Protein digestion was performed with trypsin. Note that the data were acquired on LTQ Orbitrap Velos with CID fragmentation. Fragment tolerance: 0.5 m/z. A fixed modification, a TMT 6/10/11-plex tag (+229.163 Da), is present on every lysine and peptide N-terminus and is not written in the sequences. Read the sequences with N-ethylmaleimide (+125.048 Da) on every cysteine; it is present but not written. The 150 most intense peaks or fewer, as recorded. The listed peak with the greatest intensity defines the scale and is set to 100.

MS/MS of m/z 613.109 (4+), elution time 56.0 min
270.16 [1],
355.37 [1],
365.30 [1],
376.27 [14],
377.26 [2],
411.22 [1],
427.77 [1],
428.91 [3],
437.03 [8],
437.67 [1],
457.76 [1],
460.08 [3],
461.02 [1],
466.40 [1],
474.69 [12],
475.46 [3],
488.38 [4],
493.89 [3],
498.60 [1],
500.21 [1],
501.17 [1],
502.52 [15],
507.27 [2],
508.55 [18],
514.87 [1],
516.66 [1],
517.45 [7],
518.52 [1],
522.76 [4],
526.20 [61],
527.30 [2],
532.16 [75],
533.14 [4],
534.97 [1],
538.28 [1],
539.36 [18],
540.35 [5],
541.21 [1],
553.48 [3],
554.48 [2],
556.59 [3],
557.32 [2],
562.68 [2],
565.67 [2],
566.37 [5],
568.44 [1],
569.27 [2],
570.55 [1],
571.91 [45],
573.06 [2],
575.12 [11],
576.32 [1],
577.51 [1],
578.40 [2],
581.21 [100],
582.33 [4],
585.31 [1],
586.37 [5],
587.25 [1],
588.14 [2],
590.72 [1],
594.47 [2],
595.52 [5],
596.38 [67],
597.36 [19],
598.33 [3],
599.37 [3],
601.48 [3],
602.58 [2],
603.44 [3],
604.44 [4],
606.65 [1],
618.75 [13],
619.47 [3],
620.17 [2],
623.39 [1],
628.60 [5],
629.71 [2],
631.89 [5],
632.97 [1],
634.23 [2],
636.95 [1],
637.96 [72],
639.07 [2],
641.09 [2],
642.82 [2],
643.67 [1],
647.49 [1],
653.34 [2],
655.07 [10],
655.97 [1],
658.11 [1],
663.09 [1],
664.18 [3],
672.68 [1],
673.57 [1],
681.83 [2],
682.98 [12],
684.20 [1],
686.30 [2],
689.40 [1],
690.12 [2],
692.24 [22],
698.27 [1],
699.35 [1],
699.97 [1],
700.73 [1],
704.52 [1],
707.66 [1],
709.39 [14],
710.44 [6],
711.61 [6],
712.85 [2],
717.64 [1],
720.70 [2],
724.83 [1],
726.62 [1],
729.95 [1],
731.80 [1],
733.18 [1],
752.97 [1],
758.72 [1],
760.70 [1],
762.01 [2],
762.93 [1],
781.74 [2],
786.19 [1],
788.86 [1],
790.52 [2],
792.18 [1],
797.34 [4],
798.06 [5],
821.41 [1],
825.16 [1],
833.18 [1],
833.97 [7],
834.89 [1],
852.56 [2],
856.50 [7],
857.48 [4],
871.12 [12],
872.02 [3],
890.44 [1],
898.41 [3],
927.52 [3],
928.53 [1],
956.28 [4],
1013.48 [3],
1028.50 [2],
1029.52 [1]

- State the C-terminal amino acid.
  It is lysine (K).

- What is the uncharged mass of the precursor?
  First m/z − 1.00728, then × 4: 2448.407 Da.

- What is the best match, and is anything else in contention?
  DDASKPVHLTAFLGYK 0.99

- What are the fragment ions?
  y1	376.27
y1 iso1	377.26
b8+++	437.03
b9+++	474.69
b10+++	508.55
b11+++	532.16
y2	539.36
y2 iso1	540.35
b12+++	581.21
y3	596.38
y3 iso1	597.36
b13+++	618.75
b14+++	637.96
b8++	655.07
b15+++	692.24
y4	709.39
y4 iso1	710.44
b10++	762.01
y5	856.50
y5 iso1	857.48
b12++	871.12

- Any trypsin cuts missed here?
  None were missed.

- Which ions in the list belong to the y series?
  y1, y2, y3, y4 and y5.

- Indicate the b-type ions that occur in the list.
  b8, b9, b10, b11, b12, b13, b14 and b15.

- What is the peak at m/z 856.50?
  The signal at m/z 856.50 is annotated y5: the last 5 residues (FLGYK), charge 1+.